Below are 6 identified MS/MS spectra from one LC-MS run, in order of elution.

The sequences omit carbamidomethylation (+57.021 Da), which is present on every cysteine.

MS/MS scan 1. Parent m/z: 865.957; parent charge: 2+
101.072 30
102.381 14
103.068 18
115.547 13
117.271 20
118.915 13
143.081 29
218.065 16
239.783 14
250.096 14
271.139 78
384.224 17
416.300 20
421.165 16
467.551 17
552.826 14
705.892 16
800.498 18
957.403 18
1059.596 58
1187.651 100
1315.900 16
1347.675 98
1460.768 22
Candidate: AAQLCGAGMAAVVDKIR, 90%
Explained peaks: y3 416.300, y7 800.498, y10 1059.596, y12 1187.651, y13 1347.675, y14 1460.768, b2 143.081, b3 271.139, b4 384.224, Q immonium 101.072

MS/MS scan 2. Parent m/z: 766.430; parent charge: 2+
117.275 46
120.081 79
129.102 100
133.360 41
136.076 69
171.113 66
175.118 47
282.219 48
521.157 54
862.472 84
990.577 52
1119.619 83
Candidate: VAELEKINAEFLR, 90%
Explained peaks: y1 175.118, y7 862.472, y8 990.577, y9 1119.619, b2 171.113, F immonium 120.081

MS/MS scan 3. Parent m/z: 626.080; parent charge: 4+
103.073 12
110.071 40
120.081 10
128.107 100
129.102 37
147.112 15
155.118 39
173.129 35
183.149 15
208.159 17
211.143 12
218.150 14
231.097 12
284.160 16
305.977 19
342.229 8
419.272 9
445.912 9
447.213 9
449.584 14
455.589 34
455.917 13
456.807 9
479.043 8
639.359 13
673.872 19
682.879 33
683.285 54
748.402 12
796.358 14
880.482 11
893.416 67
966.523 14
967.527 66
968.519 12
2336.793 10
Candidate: KLENKDISLVHSMIPLGSCTMK, 90%
Explained peaks: y1 147.112, y6 683.285, y7 796.358, y8 893.416, y8²⁺ 447.213, b11²⁺ 639.359, b12²⁺ 682.879, b12³⁺ 455.589, b13²⁺ 748.402, y1-H2O 129.102, b12-H2O²⁺ 673.872, H immonium 110.071

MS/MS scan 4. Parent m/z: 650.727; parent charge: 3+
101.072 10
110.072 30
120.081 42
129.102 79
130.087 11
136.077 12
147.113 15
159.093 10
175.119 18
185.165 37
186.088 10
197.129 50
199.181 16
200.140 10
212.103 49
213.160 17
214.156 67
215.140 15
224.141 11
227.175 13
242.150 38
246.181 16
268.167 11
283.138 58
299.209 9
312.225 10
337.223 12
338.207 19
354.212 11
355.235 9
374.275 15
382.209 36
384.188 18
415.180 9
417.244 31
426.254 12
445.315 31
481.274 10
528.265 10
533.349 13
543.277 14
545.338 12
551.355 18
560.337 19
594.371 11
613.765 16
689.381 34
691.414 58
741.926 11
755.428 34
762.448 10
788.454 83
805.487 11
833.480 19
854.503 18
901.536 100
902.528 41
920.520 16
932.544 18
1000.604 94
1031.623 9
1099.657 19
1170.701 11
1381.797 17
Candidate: QLLLTPNAVVIVEDAKVK, 99%
Explained peaks: y1 147.113, y2 246.181, y3 374.275, y4 445.315, y5 560.337, y6 689.381, y7 788.454, y8 901.536, y9 1000.604, y10 1099.657, y11 1170.701, y13 1381.797, y13²⁺ 691.414, y14²⁺ 741.926, b2 242.150, b3 355.235, b17²⁺ 902.528, y1-H2O 129.102, y1-NH3 130.087, b2-H2O 224.141, b3-H2O 337.223, b3-NH3 338.207, b5-H2O 551.355, b7-H2O 762.448, b8-H2O 833.480, b9-H2O 932.544, b10-H2O 1031.623, a1 101.072, a2 214.156, int. VI-CO 185.165, int. NA 186.088, int. LT-H2O 197.129, int. LL-CO 199.181, int. AK 200.140, int. PN 212.103, int. VI 213.160, int. LT 215.140, int. LL 227.175, int. PNA 283.138, int. AKV 299.209, int. PNAV 382.209, int. TPNA 384.188, int. VEDA 415.180, int. PNAVV 481.274

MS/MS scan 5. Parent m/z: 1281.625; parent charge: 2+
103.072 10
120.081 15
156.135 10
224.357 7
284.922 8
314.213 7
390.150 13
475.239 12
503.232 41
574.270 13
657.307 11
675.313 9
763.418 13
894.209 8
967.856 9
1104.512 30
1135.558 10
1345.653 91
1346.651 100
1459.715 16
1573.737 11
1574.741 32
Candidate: (pyro)-QMFLATWKDIPNENEAQFQIR, 90%
Explained peaks: y11 1345.653, y13 1573.737, b3 390.150, b4 503.232, b5 574.270, b6 675.313, b9 1104.512, b6-H2O 657.307, a4 475.239, F immonium 120.081, y11 M+1 1346.651

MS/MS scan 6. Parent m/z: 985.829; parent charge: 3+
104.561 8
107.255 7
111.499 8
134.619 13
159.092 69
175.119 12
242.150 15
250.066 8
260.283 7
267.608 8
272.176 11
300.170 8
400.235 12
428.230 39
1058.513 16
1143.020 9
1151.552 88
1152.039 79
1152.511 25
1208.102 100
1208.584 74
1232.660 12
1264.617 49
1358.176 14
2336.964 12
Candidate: GALWILGEYCSTKEDIQSVMTEIRR, 90%
Explained peaks: y1 175.119, y10 1232.660, y17²⁺ 1058.513, y19²⁺ 1151.552, y20²⁺ 1208.102, y21²⁺ 1264.617, b3 242.150, b4 428.230, y19-NH3²⁺ 1143.020, a4 400.235, int. LW-CO 272.176, int. LW 300.170, W immonium 159.092

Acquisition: Origin (species): Homo sapiens. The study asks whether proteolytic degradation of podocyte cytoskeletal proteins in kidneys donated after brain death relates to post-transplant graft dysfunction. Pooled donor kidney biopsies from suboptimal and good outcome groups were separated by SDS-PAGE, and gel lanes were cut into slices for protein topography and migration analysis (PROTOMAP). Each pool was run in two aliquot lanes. Experimental condition: run type: fraction series; material: kidney cortex biopsy, pooled; fraction: gel slice 07. Digest: trypsin. Instrument used: Q Exactive HF.